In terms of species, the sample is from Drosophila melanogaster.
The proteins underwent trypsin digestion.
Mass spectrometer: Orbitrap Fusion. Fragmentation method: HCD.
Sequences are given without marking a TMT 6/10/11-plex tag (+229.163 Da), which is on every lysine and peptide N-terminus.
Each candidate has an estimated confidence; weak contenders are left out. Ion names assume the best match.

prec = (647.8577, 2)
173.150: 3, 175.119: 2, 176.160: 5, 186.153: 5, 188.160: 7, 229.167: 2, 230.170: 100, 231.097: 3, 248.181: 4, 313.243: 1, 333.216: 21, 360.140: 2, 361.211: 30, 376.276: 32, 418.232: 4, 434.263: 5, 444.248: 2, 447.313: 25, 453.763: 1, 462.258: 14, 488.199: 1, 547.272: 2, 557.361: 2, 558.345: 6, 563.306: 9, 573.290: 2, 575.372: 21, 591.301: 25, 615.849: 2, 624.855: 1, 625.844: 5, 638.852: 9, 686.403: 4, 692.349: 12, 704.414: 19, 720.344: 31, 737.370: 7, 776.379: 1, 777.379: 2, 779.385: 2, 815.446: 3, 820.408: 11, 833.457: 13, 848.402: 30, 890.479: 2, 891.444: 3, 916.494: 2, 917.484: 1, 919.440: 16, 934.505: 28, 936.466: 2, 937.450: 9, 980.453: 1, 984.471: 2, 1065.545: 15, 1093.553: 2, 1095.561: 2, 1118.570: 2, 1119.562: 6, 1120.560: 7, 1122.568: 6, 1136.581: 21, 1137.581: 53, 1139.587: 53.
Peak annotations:
* 376.276 = y1 +K
* 447.313 = y2 +A
* 575.372 = y3 +Q
* 704.414 = y4 +E
* 833.457 = y5 +E
* 934.505 = y6 +T
* 361.211 = b1 +M
* 462.258 = b2 +T
* 591.301 = b3 +E
* 720.344 = b4 +E
* 848.402 = b5 +Q
* 919.440 = b6 +A
* 557.361 = y3-H2O
* 558.345 = y3-NH3
* 686.403 = y4-H2O
* 815.446 = y5-H2O
* 916.494 = y6-H2O
* 917.484 = y6-NH3
* 444.248 = b2-H2O
* 573.290 = b3-H2O
* 333.216 = a1
* 434.263 = a2
* 563.306 = a3
* 692.349 = a4
* 820.408 = a5
* 891.444 = a6
* 638.852 = p-H2O++
* 231.097 = internal TE
* 360.140 = internal TEE
* 488.199 = internal TEEQ
* 230.170 = cleaved tag
Proposed sequence: MTEEQAK
Match probability: 0.99
Lower-ranked matches: none in contention
Mods: only the fixed ones; Elemental formula: C49[13C]8H97N11[15N]2O18S; Backbone bonds with an ion: 6 of 6; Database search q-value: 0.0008; Species: Drosophila melanogaster; Precursor neutral mass: 1293.701 Da; Order not shown by the fragments: none